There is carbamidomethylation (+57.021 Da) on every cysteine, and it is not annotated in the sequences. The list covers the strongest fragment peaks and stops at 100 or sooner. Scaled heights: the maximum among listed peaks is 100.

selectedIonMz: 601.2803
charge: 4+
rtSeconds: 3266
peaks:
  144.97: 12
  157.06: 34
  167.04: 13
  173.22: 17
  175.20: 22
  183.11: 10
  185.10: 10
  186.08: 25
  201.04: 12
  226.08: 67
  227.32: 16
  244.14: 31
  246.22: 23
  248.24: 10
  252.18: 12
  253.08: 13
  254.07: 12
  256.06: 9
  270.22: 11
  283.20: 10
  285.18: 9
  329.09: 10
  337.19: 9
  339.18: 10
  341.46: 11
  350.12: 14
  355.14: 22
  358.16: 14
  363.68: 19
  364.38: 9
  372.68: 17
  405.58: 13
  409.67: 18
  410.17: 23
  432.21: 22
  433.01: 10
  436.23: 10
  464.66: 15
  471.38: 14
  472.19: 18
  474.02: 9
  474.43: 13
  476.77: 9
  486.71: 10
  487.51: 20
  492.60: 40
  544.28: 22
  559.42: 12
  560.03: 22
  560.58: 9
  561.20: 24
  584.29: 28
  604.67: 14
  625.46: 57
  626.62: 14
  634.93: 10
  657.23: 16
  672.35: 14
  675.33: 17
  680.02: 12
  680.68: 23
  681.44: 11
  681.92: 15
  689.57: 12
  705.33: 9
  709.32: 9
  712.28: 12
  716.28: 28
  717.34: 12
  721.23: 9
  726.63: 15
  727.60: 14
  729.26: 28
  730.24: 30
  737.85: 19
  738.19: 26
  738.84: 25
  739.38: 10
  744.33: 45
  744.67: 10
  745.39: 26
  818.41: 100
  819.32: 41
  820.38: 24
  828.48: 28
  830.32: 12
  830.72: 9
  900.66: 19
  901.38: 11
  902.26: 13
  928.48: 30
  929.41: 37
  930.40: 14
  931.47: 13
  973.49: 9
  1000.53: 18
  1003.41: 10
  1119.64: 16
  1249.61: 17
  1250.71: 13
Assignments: 175.20 -> y1; 246.22 -> y2; 432.21 -> y4; 561.20 -> y5; 721.23 -> y6; 818.41 -> y7; 1003.41 -> y9; 560.03 -> y10^2; 1249.61 -> y11; 625.46 -> y11^2; 689.57 -> y12^2; 737.85 -> y13^2; 492.60 -> y13^3; 270.22 -> b2; 657.23 -> b5; 744.33 -> b6; 928.48 -> b8; 157.06 -> y1-H2O; 929.41 -> y8-NH3; 252.18 -> b2-H2O; 819.32 -> y7 13C; 1250.71 -> y11 13C
Hits:
1. IRLCNSPSPQMN[Deamidated]GKPCEGEAR	95%
Precursor mass error: -0.7 ppm | Share of listed intensity explained: 33% | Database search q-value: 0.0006 | Protein match: Thrombospondin-1 (Thbs1, P35441) | Taxon: Mus musculus

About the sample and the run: Sampled organism(s): Mus musculus. Digestion was done with trypsin. MS2 resolution: low (0.5 m/z tolerance).